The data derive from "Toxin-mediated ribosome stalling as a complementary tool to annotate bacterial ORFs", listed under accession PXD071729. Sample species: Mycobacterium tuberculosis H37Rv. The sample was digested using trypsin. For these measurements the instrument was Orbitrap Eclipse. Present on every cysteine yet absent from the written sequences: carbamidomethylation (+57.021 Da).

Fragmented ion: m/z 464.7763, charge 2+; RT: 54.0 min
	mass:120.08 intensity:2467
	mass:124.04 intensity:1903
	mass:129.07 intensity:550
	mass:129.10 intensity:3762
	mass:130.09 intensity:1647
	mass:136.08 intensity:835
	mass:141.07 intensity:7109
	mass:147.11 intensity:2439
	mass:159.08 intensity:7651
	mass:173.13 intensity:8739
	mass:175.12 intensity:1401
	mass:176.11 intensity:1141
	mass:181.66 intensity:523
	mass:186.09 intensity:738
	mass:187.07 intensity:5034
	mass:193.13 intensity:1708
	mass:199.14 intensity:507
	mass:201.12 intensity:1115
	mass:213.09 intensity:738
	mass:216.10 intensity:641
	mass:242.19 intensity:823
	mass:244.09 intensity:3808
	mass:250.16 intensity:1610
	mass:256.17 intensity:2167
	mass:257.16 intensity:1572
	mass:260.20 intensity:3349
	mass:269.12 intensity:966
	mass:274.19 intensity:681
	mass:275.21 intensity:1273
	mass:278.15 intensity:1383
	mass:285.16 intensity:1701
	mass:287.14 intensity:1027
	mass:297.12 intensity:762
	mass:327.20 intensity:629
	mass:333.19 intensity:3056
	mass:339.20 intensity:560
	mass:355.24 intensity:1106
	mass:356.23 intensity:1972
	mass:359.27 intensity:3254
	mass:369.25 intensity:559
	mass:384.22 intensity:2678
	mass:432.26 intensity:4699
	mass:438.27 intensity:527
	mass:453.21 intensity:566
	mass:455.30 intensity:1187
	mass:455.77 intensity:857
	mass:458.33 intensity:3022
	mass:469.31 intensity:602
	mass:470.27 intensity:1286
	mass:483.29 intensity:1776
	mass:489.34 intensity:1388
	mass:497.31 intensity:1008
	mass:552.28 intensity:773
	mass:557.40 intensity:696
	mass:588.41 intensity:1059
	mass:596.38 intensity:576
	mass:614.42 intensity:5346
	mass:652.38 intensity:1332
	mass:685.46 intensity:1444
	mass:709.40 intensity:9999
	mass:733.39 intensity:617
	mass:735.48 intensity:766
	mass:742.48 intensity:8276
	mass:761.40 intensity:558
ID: GEGAGVVVLK (prob. 99%)
Formula: C41H73N11O13
Precursor mass error: -1.0 ppm
Share of listed intensity explained: 45%
Bonds covered: 8 of 9
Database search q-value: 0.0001
Neutral mass: 927.538 Da
Stretches of unproven order: G1-E2
Fragment matches:
129.10,y1-H2O
130.09,y1-NH3
147.11,y1
159.08,a2
186.09,int. GAG
187.07,b2
216.10,a3
242.19,y2-H2O
244.09,b3
256.17,int. GVV
260.20,y2
285.16,int. GAGV
297.12,b4-H2O
327.20,int. AGVV
355.24,int. GVVV
359.27,y3
453.21,b6-H2O
455.77,prec-H2O++
458.33,y4
552.28,b7-H2O
557.40,y5
614.42,y6
685.46,y7
742.48,y8
Looks chimeric with: TNAENEFVTIKK [z=3] - y2 275.21, b3 287.14, y4 489.34, y5 588.41, y6 735.48